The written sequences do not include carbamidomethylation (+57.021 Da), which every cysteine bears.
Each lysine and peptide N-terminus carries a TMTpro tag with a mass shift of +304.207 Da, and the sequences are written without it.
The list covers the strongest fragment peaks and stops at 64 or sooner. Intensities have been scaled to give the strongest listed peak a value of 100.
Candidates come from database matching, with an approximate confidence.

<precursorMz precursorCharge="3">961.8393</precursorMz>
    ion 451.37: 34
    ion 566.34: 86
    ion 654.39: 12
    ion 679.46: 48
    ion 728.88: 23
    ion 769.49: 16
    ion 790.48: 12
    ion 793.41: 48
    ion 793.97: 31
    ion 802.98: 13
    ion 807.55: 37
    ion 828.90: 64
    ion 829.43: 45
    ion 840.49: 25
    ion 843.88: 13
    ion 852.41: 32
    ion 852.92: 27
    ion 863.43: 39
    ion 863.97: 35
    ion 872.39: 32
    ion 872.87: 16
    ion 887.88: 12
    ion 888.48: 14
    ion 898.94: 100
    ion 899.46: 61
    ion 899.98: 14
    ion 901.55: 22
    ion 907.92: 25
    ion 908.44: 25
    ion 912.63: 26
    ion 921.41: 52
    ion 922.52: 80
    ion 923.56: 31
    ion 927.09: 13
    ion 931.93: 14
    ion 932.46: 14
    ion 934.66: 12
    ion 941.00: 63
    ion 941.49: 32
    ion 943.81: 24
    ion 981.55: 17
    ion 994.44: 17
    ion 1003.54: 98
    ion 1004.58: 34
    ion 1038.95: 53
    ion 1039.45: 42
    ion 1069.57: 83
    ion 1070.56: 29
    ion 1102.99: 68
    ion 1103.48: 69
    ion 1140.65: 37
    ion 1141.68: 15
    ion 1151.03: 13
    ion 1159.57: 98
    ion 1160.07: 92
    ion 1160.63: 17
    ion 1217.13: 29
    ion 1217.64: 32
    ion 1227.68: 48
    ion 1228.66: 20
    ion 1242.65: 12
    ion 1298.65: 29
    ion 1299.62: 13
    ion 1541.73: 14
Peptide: VLHDAYPELNEASAFDQIDK
Assignment confidence: high, 99%
Formula: C117[13C]14H201N27[15N]4O41 | Calculated mass: 2882.4947 Da | Precursor error: +0.5 ppm | Bonds covered: 15 of 19 | Source protein: Elongation factor Tu (tuf, A0A291QDM5) | Location: 35-54 | Taxon: Streptomyces formicae | Observed mass: 2882.496 Da
Fragment ions: y1+ 451.37; y2+ 566.34; y3+ 679.46; y4+ 807.55; y5+ 922.52; y6+ 1069.57; y7+ 1140.65; y8+ 1227.68; y9+ 1298.65; y11+ 1541.73; y14++ 941.00; b3+ 654.39; b4+ 769.49; b5+ 840.49; b6+ 1003.54; b10++ 728.88; b11++ 793.41; b12++ 828.90; b13++ 872.39; b14++ 907.92; b15++ 981.55; b16++ 1038.95; b17++ 1103.48; b18++ 1159.57; b19++ 1217.13; y4-NH3+ 790.48; y14-NH3++ or y14-H2O++ 932.46; y5+ M+1 923.56; b6+ M+1 1004.58; y6+ M+1 1070.56; y7+ M+1 1141.68; y8+ M+1 1228.66; y9+ M+1 1299.62

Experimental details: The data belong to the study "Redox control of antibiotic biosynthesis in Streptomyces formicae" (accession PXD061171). Source species: Streptomyces formicae. Conditions of this sample: material: whole-cell biomass; medium: SFM agar; time: 5 days growth. Digest: trypsin. Acquired on Orbitrap Eclipse with CID. Expect fragment mass errors of up to 0.5 m/z.